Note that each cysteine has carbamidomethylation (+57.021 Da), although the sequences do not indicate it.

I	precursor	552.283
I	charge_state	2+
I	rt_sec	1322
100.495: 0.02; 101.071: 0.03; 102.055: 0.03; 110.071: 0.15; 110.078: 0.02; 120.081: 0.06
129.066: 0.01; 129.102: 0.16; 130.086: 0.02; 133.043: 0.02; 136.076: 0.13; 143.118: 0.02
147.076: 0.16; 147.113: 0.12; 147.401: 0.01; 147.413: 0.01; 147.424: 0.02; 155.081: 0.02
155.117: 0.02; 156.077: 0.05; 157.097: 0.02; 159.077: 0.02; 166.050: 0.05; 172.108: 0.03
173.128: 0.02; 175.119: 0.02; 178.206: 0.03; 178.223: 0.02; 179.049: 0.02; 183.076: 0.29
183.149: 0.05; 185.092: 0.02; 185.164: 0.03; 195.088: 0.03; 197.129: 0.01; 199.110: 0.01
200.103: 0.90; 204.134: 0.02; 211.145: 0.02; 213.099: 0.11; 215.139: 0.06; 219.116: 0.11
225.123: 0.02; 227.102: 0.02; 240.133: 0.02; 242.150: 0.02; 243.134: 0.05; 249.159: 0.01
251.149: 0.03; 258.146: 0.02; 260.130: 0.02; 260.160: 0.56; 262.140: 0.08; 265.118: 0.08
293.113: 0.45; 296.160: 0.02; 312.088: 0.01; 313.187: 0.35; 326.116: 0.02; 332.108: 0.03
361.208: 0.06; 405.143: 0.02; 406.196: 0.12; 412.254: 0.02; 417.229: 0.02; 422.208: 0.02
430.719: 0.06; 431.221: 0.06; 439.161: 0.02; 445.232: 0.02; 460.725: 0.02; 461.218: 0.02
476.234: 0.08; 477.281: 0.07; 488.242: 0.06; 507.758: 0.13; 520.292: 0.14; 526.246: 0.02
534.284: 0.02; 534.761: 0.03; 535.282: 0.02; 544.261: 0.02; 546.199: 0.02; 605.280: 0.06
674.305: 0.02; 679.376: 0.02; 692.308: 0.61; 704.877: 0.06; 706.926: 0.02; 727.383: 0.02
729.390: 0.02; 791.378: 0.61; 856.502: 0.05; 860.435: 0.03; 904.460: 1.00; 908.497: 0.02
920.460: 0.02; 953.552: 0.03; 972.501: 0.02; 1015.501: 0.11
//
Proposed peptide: AQLVSEDVDK [0.99]
Mods: none | Formula: C46H78N12O19 | Calculated monoisotopic mass: 1102.5506 Da | Matched intensity: 56% | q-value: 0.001 | Residues whose order the peaks leave open: A1-Q2
Fragment matches: 147.11 is y1; 262.14 is y2; 361.21 is y3; 476.23 is y4; 605.28 is y5; 692.31 is y6; 791.38 is y7; 904.46 is y8; 200.10 is b2; 313.19 is b3; 412.25 is b4; 129.10 is y1-18; 130.09 is y1-17; 674.31 is y6-18; 1015.50 is y9-17; 507.76 is y9-18^2+; 183.08 is b2-17; 296.16 is b3-17; 172.11 is a2; 242.15 is int. QL; 332.11 is int. SED; 101.07 is Imm-Q; 102.06 is Imm-E

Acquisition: Experimental condition: run type: standard; material: synthetic tryptic peptide pool. Acquisition: HCD on Orbitrap Fusion ETD. Origin: chemical peptide synthesis.